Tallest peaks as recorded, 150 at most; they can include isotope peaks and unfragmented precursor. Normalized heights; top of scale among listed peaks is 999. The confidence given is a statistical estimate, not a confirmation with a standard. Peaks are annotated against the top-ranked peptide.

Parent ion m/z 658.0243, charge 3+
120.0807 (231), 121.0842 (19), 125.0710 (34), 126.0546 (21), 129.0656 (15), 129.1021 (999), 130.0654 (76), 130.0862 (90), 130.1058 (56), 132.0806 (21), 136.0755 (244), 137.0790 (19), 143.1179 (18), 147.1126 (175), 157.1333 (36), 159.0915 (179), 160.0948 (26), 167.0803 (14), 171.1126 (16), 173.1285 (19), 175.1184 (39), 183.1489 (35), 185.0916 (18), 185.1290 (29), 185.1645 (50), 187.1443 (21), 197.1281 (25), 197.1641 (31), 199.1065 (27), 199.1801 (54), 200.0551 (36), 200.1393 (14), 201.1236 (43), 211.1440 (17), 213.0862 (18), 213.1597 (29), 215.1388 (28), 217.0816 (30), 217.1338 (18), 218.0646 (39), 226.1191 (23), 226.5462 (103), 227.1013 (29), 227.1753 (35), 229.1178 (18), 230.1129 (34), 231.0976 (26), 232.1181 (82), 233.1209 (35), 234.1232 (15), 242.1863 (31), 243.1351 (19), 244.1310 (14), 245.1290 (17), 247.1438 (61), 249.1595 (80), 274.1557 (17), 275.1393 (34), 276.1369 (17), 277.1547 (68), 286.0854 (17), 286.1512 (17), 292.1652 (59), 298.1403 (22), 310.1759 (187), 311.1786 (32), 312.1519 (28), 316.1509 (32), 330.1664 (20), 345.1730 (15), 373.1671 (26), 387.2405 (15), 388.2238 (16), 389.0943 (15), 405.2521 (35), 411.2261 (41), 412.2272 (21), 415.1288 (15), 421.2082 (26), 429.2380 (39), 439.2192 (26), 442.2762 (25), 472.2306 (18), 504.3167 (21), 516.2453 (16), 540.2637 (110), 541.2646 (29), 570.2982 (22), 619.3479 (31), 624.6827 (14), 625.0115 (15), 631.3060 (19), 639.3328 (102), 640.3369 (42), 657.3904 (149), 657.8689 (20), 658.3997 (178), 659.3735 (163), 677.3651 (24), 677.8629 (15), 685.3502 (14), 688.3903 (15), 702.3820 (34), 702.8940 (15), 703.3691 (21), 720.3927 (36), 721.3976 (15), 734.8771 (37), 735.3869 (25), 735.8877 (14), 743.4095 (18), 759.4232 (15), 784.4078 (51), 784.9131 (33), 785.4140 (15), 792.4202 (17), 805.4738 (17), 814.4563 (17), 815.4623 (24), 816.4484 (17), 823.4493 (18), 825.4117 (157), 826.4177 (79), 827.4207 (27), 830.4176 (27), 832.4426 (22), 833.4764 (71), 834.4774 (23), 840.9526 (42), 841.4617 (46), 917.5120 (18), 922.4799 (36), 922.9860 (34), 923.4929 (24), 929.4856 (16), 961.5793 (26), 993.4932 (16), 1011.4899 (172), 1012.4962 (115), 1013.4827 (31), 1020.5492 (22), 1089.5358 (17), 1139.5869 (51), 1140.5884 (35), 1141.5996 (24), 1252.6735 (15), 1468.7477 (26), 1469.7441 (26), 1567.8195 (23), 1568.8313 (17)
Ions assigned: 147.1126 [y1 +K]; 310.1759 [y2 +Y]; 439.2192 [y3 +E]; 540.2637 [y4 +T]; 639.3328 [y5 +V]; 825.4117 [y6 +W]; 1011.4899 [y7 +W]; 1139.5869 [y8 +K]; 570.2982 [y8 2+]; 1252.6735 [y9 +L]; 677.3651 [y10 2+ +T]; 1468.7477 [y11 +D]; 734.8771 [y11 2+]; 1567.8195 [y12 +V]; 784.4078 [y12 2+]; 840.9526 [y13 2+ +I]; 922.4799 [y14 2+ +Y]; 292.1652 [b2 +KY]; 405.2521 [b3 +I]; 504.3167 [b4 +V]; 619.3479 [b5 +D]; 720.3927 [b6 +T]; 833.4764 [b7 +L]; 961.5793 [b8 +K]; 129.1021 [y1-H2O]; 130.0862 [y1-NH3]; 421.2082 [y3-H2O]; 993.4932 [y7-H2O]; 832.4426 [y13-NH3 2+]; 274.1557 [b2-H2O]; 275.1393 [b2-NH3]; 387.2405 [b3-H2O]; 388.2238 [b3-NH3]; 702.3820 [b6-H2O]; 703.3691 [b6-NH3]; 815.4623 [b7-H2O]; 816.4484 [b7-NH3]; 173.1285 [VT-CO internal]; 185.1645 [IV-CO internal]; 187.1443 [TL-CO internal]; 197.1281 [TL-H2O internal]; 201.1236 [VT internal]; 213.0862 [TE-H2O internal]; 213.1597 [IV internal]; 215.1388 [TL internal]; 217.0816 [DT internal]; 231.0976 [TE internal]; 242.1863 [LK internal]; 249.1595 [YI-CO internal]; 277.1547 [YI internal]; 298.1403 [VDT-H2O internal]; 316.1509 [VDT internal]; 330.1664 [DTL internal]; 345.1730 [WW-CO internal]; 373.1671 [WW internal]; 472.2306 [WWV internal]; 516.2453 [WVTE internal]; 136.0755 [imm Y]; 159.0915 [imm W]; 130.1058 [y1-H2O 13C]; 137.0790 [imm Y 13C]; 160.0948 [imm W 13C]; 311.1786 [y2 13C]; 541.2646 [y4 13C]; 640.3369 [y5 13C]; 677.8629 [y10 2+ 13C]; 721.3976 [b6 13C]; 784.9131 [y12 2+ 13C]; 785.4140 [y12 2+ 13C2]; 826.4177 [y6 13C]; 827.4207 [y6 13C2]; 834.4774 [b7 13C]; 841.4617 [y13 2+ 13C]; 922.9860 [y14 2+ 13C]; 923.4929 [y14 2+ 13C2]; 1012.4962 [y7 13C]; 1140.5884 [y8 13C]; 1141.5996 [y8 13C2]; 1469.7441 [y11 13C]; 1568.8313 [y12 13C]
Top hit: KYIVDTLKWWVTEYK
How sure: secure
Mods: none | Chemical formula: C97H142N20O24 | Explained intensity: 65% | Protein: pullulanase (Ferpe_1793, H9UEA3) | Protein positions: 522-536 | Precursor neutral mass: 1971.051 Da | Residues whose order the peaks leave open: none

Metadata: The sample material stems from Fervidobacterium pennivorans DSM 9078. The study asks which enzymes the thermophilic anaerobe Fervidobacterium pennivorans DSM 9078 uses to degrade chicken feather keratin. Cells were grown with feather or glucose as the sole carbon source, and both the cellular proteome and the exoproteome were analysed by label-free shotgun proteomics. Conditions of this sample: strain: DSM 9078; genome: CP003260. Proteolytic enzyme: trypsin. The spectra were recorded on Orbitrap Exploris 480.